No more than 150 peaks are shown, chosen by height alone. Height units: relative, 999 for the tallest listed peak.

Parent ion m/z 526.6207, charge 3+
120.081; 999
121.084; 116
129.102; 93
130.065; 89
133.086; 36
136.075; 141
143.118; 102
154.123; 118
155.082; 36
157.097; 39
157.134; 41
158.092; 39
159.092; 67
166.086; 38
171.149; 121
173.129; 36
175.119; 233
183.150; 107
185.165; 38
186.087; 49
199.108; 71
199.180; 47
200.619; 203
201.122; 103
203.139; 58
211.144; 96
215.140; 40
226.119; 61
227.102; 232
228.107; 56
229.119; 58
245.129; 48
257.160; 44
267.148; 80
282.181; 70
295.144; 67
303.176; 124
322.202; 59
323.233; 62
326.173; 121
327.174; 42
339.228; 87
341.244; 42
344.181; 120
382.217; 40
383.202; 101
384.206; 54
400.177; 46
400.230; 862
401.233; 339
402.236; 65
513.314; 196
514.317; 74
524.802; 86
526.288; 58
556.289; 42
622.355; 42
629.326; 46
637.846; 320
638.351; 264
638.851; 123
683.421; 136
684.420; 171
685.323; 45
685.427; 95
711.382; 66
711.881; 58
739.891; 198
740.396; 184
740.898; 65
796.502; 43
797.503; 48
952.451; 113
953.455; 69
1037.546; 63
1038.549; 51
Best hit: VGFPEVMLGILPGAR, carrying a sodium ion in place of a proton (+21.982 Da) at an undetermined site 0.90
Observed mass: 1576.840 Da
Assigned peaks: F immonium = 120.081, F immonium+i = 121.084, a2 = 129.102, int PG = 155.082, b2 = 157.097, y1-NH3 = 158.092, y1 = 175.119, int LP-CO = 183.150, y4²⁺ = 200.619, y4²⁺+i = 201.122, int LP = 211.144, int PGA = 226.119, int FP = 245.129, y5²⁺ = 257.160, y3 = 303.176, y4-H2O = 382.217, b4-H2O = 383.202, b4-H2O+i = 384.206, y4 = 400.230, y4+i = 401.233, y4+2i = 402.236, y5 = 513.314, y5+i = 514.317, y12-NH3²⁺ = 629.326, y12²⁺ = 637.846, y12²⁺+i = 638.351, y12²⁺+2i = 638.851, y7 = 683.421, y13²⁺ = 711.382, y13²⁺+i = 711.881, y14²⁺ = 739.891, y14²⁺+i = 740.396, y14²⁺+2i = 740.898, y8 = 796.502, b9 = 952.451, b9+i = 953.455

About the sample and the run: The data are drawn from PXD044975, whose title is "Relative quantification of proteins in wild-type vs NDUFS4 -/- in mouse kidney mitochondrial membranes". The sample was taken from Mus musculus. Experimental condition: material: kidney mitochondrial membranes; genotype: wild type; health: healthy; time: age 4-5 weeks. The proteins were cleaved with trypsin. Instrument and fragmentation method: Q Exactive HF, HCD.